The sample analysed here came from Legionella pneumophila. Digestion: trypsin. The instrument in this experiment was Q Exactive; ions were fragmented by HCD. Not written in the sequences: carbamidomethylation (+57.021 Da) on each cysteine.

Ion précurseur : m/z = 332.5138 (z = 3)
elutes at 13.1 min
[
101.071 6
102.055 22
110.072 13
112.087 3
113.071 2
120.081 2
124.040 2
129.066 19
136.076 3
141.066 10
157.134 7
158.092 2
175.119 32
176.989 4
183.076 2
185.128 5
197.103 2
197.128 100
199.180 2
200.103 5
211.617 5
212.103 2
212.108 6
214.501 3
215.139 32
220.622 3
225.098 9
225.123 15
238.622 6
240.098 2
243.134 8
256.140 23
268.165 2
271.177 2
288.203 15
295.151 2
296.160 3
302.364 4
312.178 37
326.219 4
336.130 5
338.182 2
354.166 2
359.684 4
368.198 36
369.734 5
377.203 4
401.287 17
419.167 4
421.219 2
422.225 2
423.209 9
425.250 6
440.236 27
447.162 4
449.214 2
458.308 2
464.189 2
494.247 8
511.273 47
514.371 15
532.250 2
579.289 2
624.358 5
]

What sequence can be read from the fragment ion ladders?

Neutral mass 994.520 Da (precursor m/z 332.5138, 3+).

y series, C-terminal residue first, counted from water plus a proton (19.018):
y1 175.119: +156.101 = R
y2 312.178: +137.059 = H
y3 440.236: +128.058 = Q
y4 511.273: +71.037 = A
y5 624.358: +113.085 = L/I
Intact peptide (MH+) less the final y ion: 371.17 = a stretch of undetermined residues

Reading, N- to C-terminus: <gap 371.17>LAQHR (unresolved stretches are given as masses). I and L are not distinguished.

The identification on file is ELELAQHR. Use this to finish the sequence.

371.17 Da is ELE, whose residues add up to 371.169.
The peptide's calculated mass is 994.520 Da.

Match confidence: 99%
Labelled peaks: 511.27 [y4], 312.18 [y2], 368.20 [y6-H2O++], 175.12 [y1], 215.14 [a2], 440.24 [y3], 256.14 [y4++], 102.06 [a1], 225.12 [b2-H2O], 110.07 [H immonium], 423.21 [y3-NH3], 494.25 [y4-NH3], 243.13 [b2], 157.13 [internal LA-CO], 101.07 [Q immonium], 212.11 [y3-NH3++], 624.36 [y5], 185.13 [internal LA], 200.10 [internal AQ], 377.20 [y6++], 220.62 [y3++], 112.09 [R-NH3 immonium], 295.15 [y2-NH3], 422.23 [y3-H2O], 354.17 [b3-H2O], 158.09 [y1-NH3]